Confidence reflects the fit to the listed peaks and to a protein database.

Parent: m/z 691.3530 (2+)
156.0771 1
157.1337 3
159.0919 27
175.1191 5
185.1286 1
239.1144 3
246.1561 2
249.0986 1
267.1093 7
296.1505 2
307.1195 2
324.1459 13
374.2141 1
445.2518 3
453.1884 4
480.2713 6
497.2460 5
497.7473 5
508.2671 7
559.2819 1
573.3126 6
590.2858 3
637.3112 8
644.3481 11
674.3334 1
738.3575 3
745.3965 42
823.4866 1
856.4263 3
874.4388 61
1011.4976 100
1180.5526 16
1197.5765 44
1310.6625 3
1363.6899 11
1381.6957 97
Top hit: ALWHETAQAQAR (confident)
Formula: C60H92N20O18; Precursor error: +1.2 ppm; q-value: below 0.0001
Explained peaks: 157.1337 [a2] | 159.0919 [imm. W] | 175.1191 [y1] | 185.1286 [b2] | 239.1144 [int(HE-CO)] | 246.1561 [y2] | 249.0986 [int(HE-H2O)] | 267.1093 [int(HE)] | 296.1505 [int(WH-CO)] | 324.1459 [int(WH)] | 374.2141 [y3] | 445.2518 [y4] | 453.1884 [int(WHE)] | 480.2713 [a4] | 497.2460 [y9-H2O^2] | 497.7473 [y9-H2O^2 iso1] | 508.2671 [b4] | 573.3126 [y5] | 590.2858 [y10-H2O^2] | 637.3112 [b5] | 644.3481 [y6] | 738.3575 [b6] | 745.3965 [y7] | 856.4263 [y8-H2O] | 874.4388 [y8] | 1011.4976 [y9] | 1180.5526 [y10-NH3] | 1197.5765 [y10] | 1310.6625 [y11] | 1381.6957 [parent]

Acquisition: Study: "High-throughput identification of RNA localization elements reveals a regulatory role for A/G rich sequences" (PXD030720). The sample analysed here came from Mus musculus. The sample: material: RNA pull-down eluate from differentiated neuronal cell lysate; extract: desthiobiotinylated RNA affinity purification. Peptides were produced with trypsin as the protease. The instrument used was Q Exactive HF. The peak lists were processed by MaxQuant, which moves fragments of known charge to their 1+ m/z.